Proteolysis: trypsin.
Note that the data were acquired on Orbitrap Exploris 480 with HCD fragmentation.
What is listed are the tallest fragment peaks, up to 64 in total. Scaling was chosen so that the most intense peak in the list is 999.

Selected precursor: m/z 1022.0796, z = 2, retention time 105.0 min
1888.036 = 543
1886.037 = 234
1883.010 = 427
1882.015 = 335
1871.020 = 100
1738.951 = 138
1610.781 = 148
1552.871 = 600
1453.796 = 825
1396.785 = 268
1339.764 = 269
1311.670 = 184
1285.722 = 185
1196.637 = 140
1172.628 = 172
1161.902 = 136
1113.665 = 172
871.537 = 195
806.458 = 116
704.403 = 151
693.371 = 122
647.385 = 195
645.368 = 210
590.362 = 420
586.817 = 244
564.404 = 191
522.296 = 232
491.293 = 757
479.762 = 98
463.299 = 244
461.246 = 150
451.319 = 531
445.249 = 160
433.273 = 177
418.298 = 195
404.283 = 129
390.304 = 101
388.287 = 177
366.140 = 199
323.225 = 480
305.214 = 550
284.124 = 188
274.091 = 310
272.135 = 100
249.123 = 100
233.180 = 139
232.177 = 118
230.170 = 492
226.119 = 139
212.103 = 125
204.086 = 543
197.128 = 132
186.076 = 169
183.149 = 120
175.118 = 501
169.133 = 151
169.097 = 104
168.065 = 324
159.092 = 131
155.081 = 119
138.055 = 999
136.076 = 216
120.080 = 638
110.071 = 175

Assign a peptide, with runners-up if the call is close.
[+304.2071]-WVGGPEIELIAIATGGR, near certain

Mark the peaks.
y1 +R at 175.118 | y5 at 461.246 | y7 +AI at 645.368 | y9 +LI at 871.537 | y11 +IE at 1113.665 | y13 +PE at 1339.764 | y14 +G at 1396.785 | y15 +G at 1453.796 | y16 +V at 1552.871 | b1 +[+304.2071]-W at 491.293 | b2 +V at 590.362 | b3 +G at 647.385 | b4 +G at 704.403 | b8 at 1172.628 | b9 +L at 1285.722 | y3-NH3 at 272.135 | a1 at 463.299 | internal GGP at 212.103 | internal GPE at 284.124 | immonium W at 159.092 | whole tag at 305.214

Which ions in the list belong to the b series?
b1, b2, b3, b4, b8 and b9.